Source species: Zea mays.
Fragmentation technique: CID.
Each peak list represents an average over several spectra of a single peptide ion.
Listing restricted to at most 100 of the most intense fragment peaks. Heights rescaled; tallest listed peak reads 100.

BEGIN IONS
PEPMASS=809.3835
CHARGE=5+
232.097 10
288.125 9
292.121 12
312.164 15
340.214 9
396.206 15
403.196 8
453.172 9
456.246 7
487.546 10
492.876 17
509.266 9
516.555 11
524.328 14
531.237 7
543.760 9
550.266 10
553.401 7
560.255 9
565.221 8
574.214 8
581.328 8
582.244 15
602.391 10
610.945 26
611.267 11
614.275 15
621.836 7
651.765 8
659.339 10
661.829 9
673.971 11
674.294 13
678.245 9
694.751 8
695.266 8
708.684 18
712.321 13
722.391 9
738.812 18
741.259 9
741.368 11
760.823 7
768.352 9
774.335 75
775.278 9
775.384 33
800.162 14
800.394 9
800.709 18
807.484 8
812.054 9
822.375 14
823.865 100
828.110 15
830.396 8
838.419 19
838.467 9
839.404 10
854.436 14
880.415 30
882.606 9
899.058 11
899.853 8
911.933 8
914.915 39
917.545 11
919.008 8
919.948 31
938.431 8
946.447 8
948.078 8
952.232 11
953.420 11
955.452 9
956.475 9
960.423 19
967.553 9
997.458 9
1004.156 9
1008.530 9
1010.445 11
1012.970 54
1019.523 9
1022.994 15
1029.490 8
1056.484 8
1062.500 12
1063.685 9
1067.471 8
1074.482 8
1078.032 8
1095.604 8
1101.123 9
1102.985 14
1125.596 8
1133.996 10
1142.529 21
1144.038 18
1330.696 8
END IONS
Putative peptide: PHDPYTVHTSPDEAVLC(cam)VDAYQSMYAQLLC(cam)GLVHR
Estimated probability: 90%
Modified residues: carbamidomethylation on C17 and carbamidomethylation on C30
Peak annotations:
823.865	b15++
774.335	b14++
1012.970	y17++
919.948	y15++
880.415	b16++
1142.529	y19++
838.419	y14++
960.423	b17++
738.812	b13++
708.684	y18+++
492.876	b13+++
312.164	y2
524.328	y4
854.436	y7
1102.985	b20++
674.294	b12++
1062.500	y18++
292.121	internal-YQ
516.555	b14+++
741.368	y6
1133.996	y19-NH3++
967.553	y8
955.452	y16++
453.172	internal-SMYA
1095.604	y9
946.447	y16-H2O++
581.328	y5
1067.471	b19++